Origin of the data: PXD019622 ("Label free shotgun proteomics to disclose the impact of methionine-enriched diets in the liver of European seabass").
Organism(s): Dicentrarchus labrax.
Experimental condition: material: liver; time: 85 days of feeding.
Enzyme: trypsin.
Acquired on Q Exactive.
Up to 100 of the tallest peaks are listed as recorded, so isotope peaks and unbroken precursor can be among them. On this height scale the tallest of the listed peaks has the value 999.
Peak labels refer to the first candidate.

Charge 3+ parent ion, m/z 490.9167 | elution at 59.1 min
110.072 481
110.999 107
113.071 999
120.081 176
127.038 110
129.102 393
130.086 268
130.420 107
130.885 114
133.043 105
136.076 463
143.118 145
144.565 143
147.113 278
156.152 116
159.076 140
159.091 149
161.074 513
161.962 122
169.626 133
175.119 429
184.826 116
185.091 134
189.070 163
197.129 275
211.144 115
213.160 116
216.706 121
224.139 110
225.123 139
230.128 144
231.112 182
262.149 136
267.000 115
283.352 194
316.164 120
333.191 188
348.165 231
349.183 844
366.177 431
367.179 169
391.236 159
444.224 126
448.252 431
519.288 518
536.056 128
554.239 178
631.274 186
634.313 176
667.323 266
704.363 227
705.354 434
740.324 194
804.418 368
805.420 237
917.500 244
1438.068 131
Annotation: y1 +R (175.12); y2 +S (262.15); y3 +S (349.18); y4 +V (448.25); y5 +A (519.29); y6 +D (634.31); y7 +A (705.35); y8 +V (804.42); y9 +I (917.50); b2 +GM (189.07); b5 +EVH (554.24); b6 +I (667.32); a2 (161.07); internal-EVH-H2O (348.17); internal-EVH (366.18); imm H (110.07); internal-EVH iso1 (367.18); y8 iso1 (805.42)
Proposed sequence: GMEVHIVADAVSSR
Chance of being right: 0.99
PTMs: none; Chemical formula: C61H103N19O21S; Calculated mass: 1469.7297 Da; Share of listed intensity explained: 46%; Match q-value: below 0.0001; Organism: Dicentrarchus labrax; Residues whose order the peaks leave open: G1-M2, E3-H5